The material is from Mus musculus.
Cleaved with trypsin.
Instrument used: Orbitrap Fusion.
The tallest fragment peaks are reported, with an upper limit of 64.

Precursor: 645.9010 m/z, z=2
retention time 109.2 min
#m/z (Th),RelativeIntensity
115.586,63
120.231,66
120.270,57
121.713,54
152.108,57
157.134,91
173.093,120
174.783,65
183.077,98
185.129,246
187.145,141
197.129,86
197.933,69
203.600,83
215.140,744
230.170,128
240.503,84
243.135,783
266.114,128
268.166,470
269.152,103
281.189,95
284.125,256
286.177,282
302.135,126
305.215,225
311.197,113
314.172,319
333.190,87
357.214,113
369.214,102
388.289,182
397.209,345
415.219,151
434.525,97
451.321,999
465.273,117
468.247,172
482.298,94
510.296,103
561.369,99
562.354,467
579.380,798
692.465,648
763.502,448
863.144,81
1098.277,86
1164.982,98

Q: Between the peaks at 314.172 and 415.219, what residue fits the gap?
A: The gap comes to 101.047. The residue that fits is threonine (T), residue mass 101.048.

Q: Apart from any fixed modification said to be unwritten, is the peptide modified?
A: Yes, the peptide bears a TMTpro tag on K9.

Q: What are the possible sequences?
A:
#1 LEATLALQK[TMTpro] | 99%

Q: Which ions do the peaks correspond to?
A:
y1 451.32
y2 579.38
b2 243.14
a2 215.14
y3 692.47
y2-NH3 562.35
y4 763.50
b4-H2O 397.21
b3 314.17
a3 286.18
int(EAT-H2O) 284.13
int(LA) 185.13
tag ion 305.22
b4 415.22
int(EAT) 302.14
int(AT) 173.09
int(ATLA) 357.21
b5-H2O 510.30
y2-H2O 561.37
int(LA-CO) 157.13

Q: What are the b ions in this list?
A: b2, b3 and b4.

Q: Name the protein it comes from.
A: Spectrin beta chain, erythrocytic (Sptb, P15508), residues 516 to 524.